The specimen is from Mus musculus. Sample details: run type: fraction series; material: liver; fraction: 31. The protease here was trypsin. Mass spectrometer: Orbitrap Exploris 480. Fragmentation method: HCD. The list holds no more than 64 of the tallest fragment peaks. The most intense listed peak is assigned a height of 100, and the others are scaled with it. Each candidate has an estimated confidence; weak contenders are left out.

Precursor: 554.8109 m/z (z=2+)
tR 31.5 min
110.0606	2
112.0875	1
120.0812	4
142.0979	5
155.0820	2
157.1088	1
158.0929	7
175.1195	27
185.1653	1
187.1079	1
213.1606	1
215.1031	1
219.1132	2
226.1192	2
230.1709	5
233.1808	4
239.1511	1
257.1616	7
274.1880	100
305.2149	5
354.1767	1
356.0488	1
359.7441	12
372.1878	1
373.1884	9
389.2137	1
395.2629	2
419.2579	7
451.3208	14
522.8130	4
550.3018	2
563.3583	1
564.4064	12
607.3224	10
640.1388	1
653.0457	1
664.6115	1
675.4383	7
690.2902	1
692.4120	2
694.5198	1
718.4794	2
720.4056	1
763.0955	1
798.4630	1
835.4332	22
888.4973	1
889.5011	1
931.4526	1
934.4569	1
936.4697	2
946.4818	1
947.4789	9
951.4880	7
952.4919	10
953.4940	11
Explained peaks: {"112.09": "imm R-NH3", "157.11": "y1-H2O", "158.09": "y1-NH3", "175.12": "y1", "187.11": "int. DV-CO", "215.10": "int. DV", "257.16": "y2-NH3", "274.19": "y2", "305.21": "intact tag", "372.19": "y3-NH3", "389.21": "y3", "419.26": "b1", "550.30": "b2", "607.32": "b3", "692.41": "a4", "720.41": "b4", "835.43": "b5"}
Match: (+304.21)-NMGIDVR (confidence 99%)
Mods: a TMTpro tag on the N-terminus; Intensity explained: 57%; Cleavages seen: 6 of 6; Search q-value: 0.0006; From protein: Protein arginine methyltransferase NDUFAF7, mitochondrial (Ndufaf7, Q9CWG8); Location: 357-363; Organism: Mus musculus; Measured neutral mass: 1107.607 Da; Stretches of unproven order: none